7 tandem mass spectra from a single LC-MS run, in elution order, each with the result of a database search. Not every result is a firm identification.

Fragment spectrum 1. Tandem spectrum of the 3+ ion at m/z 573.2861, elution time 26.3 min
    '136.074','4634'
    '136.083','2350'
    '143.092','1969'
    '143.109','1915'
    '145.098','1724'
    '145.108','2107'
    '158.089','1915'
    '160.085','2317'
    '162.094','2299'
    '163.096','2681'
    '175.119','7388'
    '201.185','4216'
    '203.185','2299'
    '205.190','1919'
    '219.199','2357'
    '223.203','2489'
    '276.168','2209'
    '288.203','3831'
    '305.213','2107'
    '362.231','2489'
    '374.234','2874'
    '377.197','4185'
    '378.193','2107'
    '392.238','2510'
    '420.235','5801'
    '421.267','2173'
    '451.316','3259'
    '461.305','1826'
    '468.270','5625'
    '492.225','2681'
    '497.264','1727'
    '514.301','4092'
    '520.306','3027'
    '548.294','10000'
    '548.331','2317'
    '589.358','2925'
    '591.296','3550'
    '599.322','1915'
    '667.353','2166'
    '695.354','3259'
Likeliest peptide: [iTRAQ8plex]-YMNSDTTSPELR, very likely
Elemental formula: C65[13C]7H116N19[15N]O26S | Stretches of unproven order: N3-S8, P9-E10
Fragment annotation:
- y1 +R, 175.119
- y2 +L, 288.203
- y4 +PE, 514.301
- b1 +[iTRAQ8plex]-Y, 468.270
- b2 +M, 599.322
- y4-NH3, 497.264
- b3-H2O, 695.354
- immonium Y, 136.074
- tag ion, 305.213

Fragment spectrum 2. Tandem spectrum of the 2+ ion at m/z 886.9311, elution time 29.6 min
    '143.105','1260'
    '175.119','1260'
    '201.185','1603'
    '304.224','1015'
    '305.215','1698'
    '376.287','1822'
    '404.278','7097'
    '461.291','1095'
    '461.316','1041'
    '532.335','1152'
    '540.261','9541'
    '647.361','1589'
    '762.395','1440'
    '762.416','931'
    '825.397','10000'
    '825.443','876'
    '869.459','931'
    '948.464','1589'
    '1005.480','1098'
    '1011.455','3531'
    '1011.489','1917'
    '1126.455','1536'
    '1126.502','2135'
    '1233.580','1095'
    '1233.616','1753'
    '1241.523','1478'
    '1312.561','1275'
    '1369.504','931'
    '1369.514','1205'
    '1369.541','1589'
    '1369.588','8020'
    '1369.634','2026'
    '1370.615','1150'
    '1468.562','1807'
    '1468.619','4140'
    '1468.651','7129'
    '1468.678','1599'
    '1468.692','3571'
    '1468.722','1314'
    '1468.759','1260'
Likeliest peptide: [iTRAQ8plex]-VGADDADGIDMAYR, near certain
Elemental formula: C67[13C]7H117N20[15N]O27S | Stretches of unproven order: A6-D7, I9-D10, M11-Y13
Fragment annotation:
- y1 +R, 175.119
- y4 +MAY, 540.261
- y7 +GID, 825.397
- y9 +AD, 1011.455
- y10 +D, 1126.502
- y11 +D, 1241.523
- y12 +A, 1312.561
- y13 +G, 1369.588
- b1 +[iTRAQ8plex]-V, 404.278
- b3 +GA, 532.335
- b4 +D, 647.361
- b5 +D, 762.395
- b7 +AD, 948.464
- b8 +G, 1005.480
- b10 +ID, 1233.580
- a1, 376.287
- tag ion, 305.215

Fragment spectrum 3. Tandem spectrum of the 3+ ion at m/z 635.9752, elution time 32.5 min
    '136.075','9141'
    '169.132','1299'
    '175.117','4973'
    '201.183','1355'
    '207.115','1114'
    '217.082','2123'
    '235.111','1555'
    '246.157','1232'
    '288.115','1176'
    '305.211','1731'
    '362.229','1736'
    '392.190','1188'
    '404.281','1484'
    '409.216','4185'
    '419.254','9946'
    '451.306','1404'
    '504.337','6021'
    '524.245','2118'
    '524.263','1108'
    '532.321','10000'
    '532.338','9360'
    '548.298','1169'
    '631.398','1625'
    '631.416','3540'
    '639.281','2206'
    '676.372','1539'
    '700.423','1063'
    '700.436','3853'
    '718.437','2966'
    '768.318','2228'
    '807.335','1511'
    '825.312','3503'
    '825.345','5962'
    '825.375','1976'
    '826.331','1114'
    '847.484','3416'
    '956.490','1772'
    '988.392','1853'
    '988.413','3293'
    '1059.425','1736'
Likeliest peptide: [iTRAQ8plex]-GGLVSEAYGEDDFSR, near certain
Elemental formula: C75[13C]7H124N21[15N]O30 | Stretches of unproven order: F13-S14
Fragment annotation:
- y1 +R, 175.117
- y3 +FS, 409.216
- y4 +D, 524.245
- y5 +D, 639.281
- y6 +E, 768.318
- y7 +G, 825.345
- y8 +Y, 988.392
- y9 +A, 1059.425
- b1 +[iTRAQ8plex]-G, 362.229
- b2 +G, 419.254
- b3 +L, 532.338
- b4 +V, 631.416
- b5 +S, 718.437
- b6 +E, 847.484
- y3-NH3, 392.190
- y7-H2O, 807.335
- b5-H2O, 700.423
- a3, 504.337
- internal SE, 217.082
- internal SEA, 288.115
- immonium Y, 136.075
- tag ion, 305.211

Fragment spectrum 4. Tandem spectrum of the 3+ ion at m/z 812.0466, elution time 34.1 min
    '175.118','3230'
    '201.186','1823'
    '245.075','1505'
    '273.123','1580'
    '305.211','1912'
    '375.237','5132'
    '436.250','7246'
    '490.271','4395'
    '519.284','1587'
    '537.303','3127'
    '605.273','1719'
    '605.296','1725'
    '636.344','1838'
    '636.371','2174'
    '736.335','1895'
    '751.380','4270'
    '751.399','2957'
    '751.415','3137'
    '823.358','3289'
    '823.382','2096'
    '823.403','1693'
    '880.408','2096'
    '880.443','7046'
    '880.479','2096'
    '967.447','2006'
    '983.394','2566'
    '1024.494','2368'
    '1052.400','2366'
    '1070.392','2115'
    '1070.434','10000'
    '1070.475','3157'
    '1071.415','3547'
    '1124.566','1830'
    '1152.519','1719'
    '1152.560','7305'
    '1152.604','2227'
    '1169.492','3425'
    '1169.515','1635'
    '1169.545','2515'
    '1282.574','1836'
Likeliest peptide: [iTRAQ8plex]-MTVDESGQLVSC[Carbamidomethyl]SMDDTVR, near certain
Elemental formula: C90[13C]7H164N27[15N]O38S3 | Stretches of unproven order: S6-G7, T17-V18
Fragment annotation:
- y1 +R, 175.118
- y3 +TV, 375.237
- y4 +D, 490.271
- y5 +D, 605.296
- y6 +M, 736.335
- y7 +S, 823.358
- y8 +C[Carbamidomethyl], 983.394
- y9 +S, 1070.434
- y10 +V, 1169.492
- y11 +L, 1282.574
- b1 +[iTRAQ8plex]-M, 436.250
- b2 +T, 537.303
- b3 +V, 636.371
- b4 +D, 751.399
- b5 +E, 880.443
- b7 +SG, 1024.494
- b8 +Q, 1152.560
- y9-H2O, 1052.400
- b2-H2O, 519.284
- a8, 1124.566
- tag ion, 305.211

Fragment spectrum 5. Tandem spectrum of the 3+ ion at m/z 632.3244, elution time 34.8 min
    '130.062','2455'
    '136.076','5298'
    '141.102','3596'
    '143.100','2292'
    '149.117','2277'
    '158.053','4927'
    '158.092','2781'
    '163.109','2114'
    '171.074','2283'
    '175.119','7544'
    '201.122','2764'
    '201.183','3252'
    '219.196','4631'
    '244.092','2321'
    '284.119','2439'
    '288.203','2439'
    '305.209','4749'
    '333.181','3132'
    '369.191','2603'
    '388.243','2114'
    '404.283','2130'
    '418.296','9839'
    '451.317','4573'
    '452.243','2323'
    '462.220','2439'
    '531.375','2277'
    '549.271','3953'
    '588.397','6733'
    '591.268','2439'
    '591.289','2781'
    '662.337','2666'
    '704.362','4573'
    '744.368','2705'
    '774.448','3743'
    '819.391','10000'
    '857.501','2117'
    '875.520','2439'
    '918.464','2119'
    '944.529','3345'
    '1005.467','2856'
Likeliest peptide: [iTRAQ8plex]-M[Oxidation]YEVVYQIGSETR, very likely
Elemental formula: C76[13C]7H131N20[15N]O27S | Stretches of unproven order: Y2-E3, V4-Q7, G9-T12
Fragment annotation:
- y1 +R, 175.119
- y5, 549.271
- y6 +I, 662.337
- b1 +[iTRAQ8plex]-M[Oxidation], 452.243
- b3 +YE, 744.368
- y1-NH3, 158.092
- immonium Y, 136.076
- tag ion, 305.209

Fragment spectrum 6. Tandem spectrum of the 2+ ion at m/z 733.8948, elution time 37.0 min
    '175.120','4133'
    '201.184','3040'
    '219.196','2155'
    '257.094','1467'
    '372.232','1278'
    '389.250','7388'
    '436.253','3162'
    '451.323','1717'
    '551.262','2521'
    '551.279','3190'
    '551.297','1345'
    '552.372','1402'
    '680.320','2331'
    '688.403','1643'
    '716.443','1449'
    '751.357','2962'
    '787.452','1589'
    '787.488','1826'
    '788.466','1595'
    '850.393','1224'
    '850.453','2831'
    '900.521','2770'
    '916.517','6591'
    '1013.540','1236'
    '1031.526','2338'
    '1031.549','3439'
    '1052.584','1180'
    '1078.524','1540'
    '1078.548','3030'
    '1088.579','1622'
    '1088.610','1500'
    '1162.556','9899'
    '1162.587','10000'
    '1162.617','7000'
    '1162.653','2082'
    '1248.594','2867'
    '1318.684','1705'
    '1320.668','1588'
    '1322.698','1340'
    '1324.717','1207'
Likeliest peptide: [iTRAQ8plex]-EMWVLDTLR, likely or [iTRAQ8plex]-MEWVLDTLR, long shot
Fragment annotation for the first candidate:
- y1 +R, 175.120
- y3 +TL, 389.250
- y6 +VLD, 716.443
- b4, 850.453
- b6 +LD, 1078.548

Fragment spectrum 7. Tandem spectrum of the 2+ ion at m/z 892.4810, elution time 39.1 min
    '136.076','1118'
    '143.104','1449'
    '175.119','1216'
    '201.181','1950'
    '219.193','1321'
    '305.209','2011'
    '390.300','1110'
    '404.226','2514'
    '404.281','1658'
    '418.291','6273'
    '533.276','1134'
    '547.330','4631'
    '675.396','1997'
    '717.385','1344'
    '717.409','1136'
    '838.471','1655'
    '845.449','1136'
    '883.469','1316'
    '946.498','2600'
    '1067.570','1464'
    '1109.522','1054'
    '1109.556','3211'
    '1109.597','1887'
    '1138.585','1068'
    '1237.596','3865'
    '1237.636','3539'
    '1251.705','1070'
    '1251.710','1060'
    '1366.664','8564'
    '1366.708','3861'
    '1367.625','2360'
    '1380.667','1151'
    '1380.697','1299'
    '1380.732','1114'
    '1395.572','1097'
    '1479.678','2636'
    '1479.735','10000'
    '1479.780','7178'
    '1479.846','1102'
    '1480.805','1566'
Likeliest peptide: [iTRAQ8plex]-LEQYTQAIETAGR, near certain
Elemental formula: C70[13C]7H126N21[15N]O26 | Stretches of unproven order: T10-G12
Fragment annotation:
- y1 +R, 175.119
- y4 +TAG, 404.226
- y5 +E, 533.276
- y7 +AI, 717.385
- y8 +Q, 845.449
- y9 +T, 946.498
- y10 +Y, 1109.556
- y11 +Q, 1237.636
- y12 +E, 1366.664
- b1 +[iTRAQ8plex]-L, 418.291
- b2 +E, 547.330
- b3 +Q, 675.396
- b4 +Y, 838.471
- b6 +TQ, 1067.570
- b7 +A, 1138.585
- b8 +I, 1251.705
- b9 +E, 1380.732
- a1, 390.300
- precursor-H2O++, 883.469
- immonium Y, 136.076

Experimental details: Organism(s): Felis catus. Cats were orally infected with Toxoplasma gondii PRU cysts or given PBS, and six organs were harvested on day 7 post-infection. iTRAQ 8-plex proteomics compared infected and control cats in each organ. Experimental condition: time: 7 days post-infection. Digestion enzyme: trypsin. Spectra from TripleTOF 5600.